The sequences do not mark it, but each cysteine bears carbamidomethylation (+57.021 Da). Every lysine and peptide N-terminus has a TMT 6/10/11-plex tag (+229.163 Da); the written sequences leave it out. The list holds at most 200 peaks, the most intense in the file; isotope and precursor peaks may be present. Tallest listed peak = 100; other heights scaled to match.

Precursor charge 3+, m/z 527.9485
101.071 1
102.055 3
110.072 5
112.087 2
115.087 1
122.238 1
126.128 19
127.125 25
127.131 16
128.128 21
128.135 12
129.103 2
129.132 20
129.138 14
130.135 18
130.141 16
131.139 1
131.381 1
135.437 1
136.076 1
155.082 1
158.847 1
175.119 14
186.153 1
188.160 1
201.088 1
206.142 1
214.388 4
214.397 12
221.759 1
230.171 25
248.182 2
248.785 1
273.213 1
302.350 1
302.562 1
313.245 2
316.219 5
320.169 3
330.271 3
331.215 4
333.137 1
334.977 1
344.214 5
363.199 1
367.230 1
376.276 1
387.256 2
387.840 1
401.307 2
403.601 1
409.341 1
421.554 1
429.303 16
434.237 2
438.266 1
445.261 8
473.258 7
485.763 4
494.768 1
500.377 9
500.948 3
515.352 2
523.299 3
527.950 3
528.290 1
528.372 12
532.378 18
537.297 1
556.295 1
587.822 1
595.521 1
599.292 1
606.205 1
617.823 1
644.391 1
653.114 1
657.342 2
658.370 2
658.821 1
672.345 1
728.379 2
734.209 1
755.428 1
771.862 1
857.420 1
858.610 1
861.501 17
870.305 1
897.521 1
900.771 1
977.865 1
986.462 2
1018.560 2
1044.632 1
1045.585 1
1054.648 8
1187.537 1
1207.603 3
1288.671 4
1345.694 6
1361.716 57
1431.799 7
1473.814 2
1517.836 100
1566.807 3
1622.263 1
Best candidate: NEM(+15.99)TAEEKR, probability 98%
Elemental formula: C59[13C]8H114N16[15N]2O23S
Error: +0.2 ppm
Explained intensity: 47%
Cleavages seen: 6 of 8
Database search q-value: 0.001
Organism: Homo sapiens
Stretches of unproven order: M3-T4, A5-E6
Explained peaks: immonium E = 102.055 | immonium R-NH3 = 112.087 | reporter = 126.128 | reporter = 127.125 | reporter = 127.131 | reporter = 128.128 | reporter = 128.135 | reporter = 129.132 | reporter = 129.138 | reporter = 130.135 | reporter = 130.141 | reporter = 131.139 | y1 = 175.119 | cleaved tag = 230.171 | a1 = 316.219 | y3²⁺ = 331.215 | b1 = 344.214 | a2 = 445.261 | b2 = 473.258 | y2-NH3 = 515.352 | prec³⁺ = 527.950 | prec³⁺ 13C = 528.290 | y2 = 532.378 | b3-CH4SO = 556.295 | y3-NH3 = 644.391 | b4-CH4SO = 657.342 | b5-CH4SO = 728.379 | b6-CH4SO = 857.420 | y5 = 861.501 | b7-CH4SO = 986.462 | y7-CH4SO = 1045.585

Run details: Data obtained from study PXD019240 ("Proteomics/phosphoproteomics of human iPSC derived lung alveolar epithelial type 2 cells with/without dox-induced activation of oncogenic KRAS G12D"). Organism: Homo sapiens. Recorded for this sample: strain: iPSC line with NKX2-1 GFP and SFTPC tdTomato reporters; material: iPSC-derived alveolar epithelial type 2 cells; genotype: doxycycline-inducible KRAS G12D in AAVS1; extract: whole proteome; tmt mix: doxycycline vs vehicle. enzyme=trypsin. Instrument = Q Exactive HF-X. Where isotope peaks gave a fragment's charge, it was converted to its singly charged m/z.